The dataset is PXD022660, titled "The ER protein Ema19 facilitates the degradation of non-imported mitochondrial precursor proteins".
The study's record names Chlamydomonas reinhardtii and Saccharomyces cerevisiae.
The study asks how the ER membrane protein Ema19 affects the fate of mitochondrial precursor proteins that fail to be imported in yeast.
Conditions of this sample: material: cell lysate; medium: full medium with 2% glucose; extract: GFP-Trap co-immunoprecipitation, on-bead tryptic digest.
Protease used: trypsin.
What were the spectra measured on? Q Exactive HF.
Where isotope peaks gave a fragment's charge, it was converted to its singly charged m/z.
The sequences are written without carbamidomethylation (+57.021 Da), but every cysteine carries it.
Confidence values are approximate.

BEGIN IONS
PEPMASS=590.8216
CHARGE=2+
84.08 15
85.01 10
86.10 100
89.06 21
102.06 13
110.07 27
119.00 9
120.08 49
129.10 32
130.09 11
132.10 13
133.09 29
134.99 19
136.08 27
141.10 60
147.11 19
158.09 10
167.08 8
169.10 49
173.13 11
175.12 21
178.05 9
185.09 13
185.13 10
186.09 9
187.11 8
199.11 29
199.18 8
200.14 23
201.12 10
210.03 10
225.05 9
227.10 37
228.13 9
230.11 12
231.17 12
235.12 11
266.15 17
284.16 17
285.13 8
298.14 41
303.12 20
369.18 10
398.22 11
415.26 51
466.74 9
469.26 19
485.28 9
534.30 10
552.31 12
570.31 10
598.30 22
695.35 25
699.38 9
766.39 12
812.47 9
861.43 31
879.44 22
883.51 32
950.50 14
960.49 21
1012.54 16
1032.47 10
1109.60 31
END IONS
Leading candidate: APEALFHPSVL - 99%
Elemental formula: C56H85N13O15
Calculated monoisotopic mass: 1179.6288 Da
Precursor mass error: -0.1 ppm
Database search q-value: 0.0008
Species: Saccharomyces cerevisiae
Neutral mass: 1179.629 Da
Residues whose order the peaks leave open: P8-S9
Ions assigned:
* 86.10 = immonium L/I
* 102.06 = immonium E
* 110.07 = immonium H
* 120.08 = immonium F
* 132.10 = y1
* 141.10 = a2
* 167.08 = int. PS-H2O
* 169.10 = b2
* 185.09 = int. PS
* 185.13 = int. AL
* 187.11 = int. SV
* 199.11 = int. PE-CO
* 227.10 = int. PE
* 231.17 = y2
* 235.12 = int. HP
* 266.15 = int. PSV-H2O
* 284.16 = int. PSV
* 285.13 = int. FH
* 298.14 = b3
* 369.18 = b4
* 398.22 = int. LFH
* 415.26 = y4
* 469.26 = int. ALFH
* 534.30 = y5-H2O
* 552.31 = y5
* 695.35 = int. PEALFH
* 699.38 = y6
* 766.39 = b7
* 812.47 = y7
* 883.51 = y8
* 1012.54 = y9
* 1109.60 = y10